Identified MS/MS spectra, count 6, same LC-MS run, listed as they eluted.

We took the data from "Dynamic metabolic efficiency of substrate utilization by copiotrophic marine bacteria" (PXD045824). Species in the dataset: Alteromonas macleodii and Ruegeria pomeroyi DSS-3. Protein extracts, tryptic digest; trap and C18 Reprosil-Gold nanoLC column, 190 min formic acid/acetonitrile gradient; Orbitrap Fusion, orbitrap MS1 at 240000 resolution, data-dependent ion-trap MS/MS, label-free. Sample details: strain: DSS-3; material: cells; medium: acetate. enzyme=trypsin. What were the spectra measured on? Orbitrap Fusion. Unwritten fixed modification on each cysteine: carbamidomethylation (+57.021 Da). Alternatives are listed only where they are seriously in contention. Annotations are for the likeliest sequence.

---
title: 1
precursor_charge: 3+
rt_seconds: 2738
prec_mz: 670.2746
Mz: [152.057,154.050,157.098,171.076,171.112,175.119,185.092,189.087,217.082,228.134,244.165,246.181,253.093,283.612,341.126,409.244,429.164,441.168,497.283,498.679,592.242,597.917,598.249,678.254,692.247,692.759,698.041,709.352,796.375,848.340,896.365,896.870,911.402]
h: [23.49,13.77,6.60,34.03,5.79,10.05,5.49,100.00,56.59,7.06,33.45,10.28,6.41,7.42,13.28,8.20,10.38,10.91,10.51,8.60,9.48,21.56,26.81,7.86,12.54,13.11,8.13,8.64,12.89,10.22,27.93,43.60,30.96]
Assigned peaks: 246.18 y2, 409.24 y3, 709.35 y6, 796.38 y7, 911.40 y8, 896.37 y16^2, 597.92 y16^3, 217.08 b2, 189.09 a2, 157.10 internal PS-CO, 185.09 internal PS, 253.09 internal DH, 429.16 internal PSED, 598.25 y16^3+i, 896.87 y16^2+i
Matches:
  SEPSEDHDAEDSGNEYVK selected as M+1 (90%)

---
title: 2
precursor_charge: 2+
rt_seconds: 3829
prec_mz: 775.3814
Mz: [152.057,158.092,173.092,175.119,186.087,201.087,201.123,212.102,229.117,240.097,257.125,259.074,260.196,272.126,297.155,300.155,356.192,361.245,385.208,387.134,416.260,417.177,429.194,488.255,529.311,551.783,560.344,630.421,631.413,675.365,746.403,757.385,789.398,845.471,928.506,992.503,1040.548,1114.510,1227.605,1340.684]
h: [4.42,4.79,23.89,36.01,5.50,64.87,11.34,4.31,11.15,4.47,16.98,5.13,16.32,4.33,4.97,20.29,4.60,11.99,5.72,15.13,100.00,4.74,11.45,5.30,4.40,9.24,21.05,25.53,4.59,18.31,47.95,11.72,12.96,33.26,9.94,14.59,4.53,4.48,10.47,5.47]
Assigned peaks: 260.20 y2, 361.25 y3, 560.34 y5, 675.37 y6, 746.40 y7, 845.47 y8, 992.50 y9, 201.09 b2, 300.16 b3, 429.19 b4, 928.51 y9-CH4SO, 551.78 y10-H2O^2, 173.09 a2, 201.12 internal EV-CO, 229.12 internal EV
Matches:
  AEVEQM(ox)VADAQTLK selected as M+1 (99%)

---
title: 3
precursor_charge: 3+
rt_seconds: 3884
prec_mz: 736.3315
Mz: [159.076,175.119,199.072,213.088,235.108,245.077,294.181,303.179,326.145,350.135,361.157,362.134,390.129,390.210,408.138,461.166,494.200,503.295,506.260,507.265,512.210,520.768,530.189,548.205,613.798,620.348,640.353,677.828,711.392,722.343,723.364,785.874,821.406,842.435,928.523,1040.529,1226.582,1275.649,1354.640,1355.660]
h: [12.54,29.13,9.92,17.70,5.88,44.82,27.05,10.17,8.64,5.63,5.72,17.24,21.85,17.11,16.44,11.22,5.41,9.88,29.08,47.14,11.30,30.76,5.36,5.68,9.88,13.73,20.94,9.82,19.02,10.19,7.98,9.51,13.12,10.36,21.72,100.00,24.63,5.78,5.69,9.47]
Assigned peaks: 175.12 y1, 303.18 y2, 390.21 y3, 503.30 y4, 640.35 y5, 711.39 y6, 842.44 y7, 1040.53 y9, 520.77 y9^2, 1226.58 y11, 613.80 y11^2, 1354.64 y13, 677.83 y13^2, 245.08 b2, 408.14 b3, 390.13 b3-H2O, 461.17 b4-H2O, 548.21 b5-H2O, 159.08 internal AS, 235.11 internal YA, 350.14 internal DYA
Matches:
  EDYASAGGTGAGEPTMAHLSQR selected as M+1 (99%)

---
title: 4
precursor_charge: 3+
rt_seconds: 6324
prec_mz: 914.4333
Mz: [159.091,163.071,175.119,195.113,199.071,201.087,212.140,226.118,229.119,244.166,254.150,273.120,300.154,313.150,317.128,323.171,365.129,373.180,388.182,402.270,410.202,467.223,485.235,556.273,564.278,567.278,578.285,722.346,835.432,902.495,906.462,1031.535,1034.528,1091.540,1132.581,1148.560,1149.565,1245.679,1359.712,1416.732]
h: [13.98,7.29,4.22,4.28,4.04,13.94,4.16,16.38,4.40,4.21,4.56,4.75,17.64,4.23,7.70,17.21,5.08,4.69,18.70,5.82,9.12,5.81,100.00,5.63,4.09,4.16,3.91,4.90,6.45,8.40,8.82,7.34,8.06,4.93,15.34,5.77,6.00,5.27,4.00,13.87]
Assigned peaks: 163.07 y2, 388.18 y4, 485.24 y5, 556.27 y6, 722.35 b7, 835.43 b8, 906.46 b9, 1034.53 b11, 1091.54 b12, 1148.56 b13, 273.12 y3-H2O, 467.22 y5-H2O, 195.11 internal PP, 226.12 internal PQ, 229.12 internal LD, 313.15 internal PQS, 323.17 internal PPQ, 410.20 internal PPQS, 564.28 internal PVTHE, 159.09 Imm-W, 1149.57 b13+i
Matches:
  SAPVTHELAGAGGWSGLDETTFAPPQSG selected as M+1 (90%)

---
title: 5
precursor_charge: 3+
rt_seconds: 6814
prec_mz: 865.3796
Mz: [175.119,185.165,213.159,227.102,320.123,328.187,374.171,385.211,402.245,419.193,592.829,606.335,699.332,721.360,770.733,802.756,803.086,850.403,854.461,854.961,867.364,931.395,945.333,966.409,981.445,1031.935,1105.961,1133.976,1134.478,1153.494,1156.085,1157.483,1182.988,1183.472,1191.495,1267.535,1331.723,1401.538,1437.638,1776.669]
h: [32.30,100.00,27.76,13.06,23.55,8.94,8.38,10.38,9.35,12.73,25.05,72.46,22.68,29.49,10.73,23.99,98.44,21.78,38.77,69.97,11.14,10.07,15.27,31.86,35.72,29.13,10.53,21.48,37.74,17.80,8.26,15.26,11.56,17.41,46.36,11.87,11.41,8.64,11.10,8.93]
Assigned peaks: 175.12 y1, 402.25 y3, 606.34 y5, 721.36 y6, 850.40 y7, 981.45 y8, 1153.49 y10, 1267.54 y11, 1437.64 y13, 966.41 y18^2, 1031.94 y19^2, 1133.98 y21^2, 1191.50 y22^2, 213.16 b2, 328.19 b3, 385.21 b4, 1157.48 b11, 1182.99 y22-NH3^2, 185.17 a2, 320.12 internal DGF, 1134.48 y21^2+i
Matches:
  VIDGFMAQTGDVANGDMEDGFNIR + a sodium ion in place of a proton (+21.982 Da) (site open) (90%)

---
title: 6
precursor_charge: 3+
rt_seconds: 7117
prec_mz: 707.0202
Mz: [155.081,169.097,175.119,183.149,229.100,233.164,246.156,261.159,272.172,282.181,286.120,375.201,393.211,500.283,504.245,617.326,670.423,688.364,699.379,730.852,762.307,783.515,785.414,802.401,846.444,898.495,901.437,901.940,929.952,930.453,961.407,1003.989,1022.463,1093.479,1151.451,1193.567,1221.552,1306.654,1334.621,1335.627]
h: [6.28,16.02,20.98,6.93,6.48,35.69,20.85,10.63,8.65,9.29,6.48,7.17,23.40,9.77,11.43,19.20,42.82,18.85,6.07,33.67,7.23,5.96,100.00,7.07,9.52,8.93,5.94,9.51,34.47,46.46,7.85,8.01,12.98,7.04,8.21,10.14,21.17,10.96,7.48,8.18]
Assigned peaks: 175.12 y1, 246.16 y2, 375.20 y3, 504.25 y4, 617.33 y5, 688.36 y6, 785.41 y7, 393.21 y7^2, 898.50 y8, 730.85 y13^2, 901.44 y16^2, 929.95 y17^2, 261.16 b2, 1022.46 b9, 1093.48 b10, 1221.55 b11, 1334.62 b12, 233.16 a2, 1193.57 a11, 1306.65 a12, 155.08 internal GP, 169.10 internal PA, 229.10 internal PM, 282.18 internal LPA, 286.12 internal GPM, 901.94 y16^2+i, 930.45 y17^2+i, 1335.63 b12+i
Matches:
  LFGPMIPEDAQLPAIEEAR + a sodium ion in place of a proton (+21.982 Da) (site open) (90%)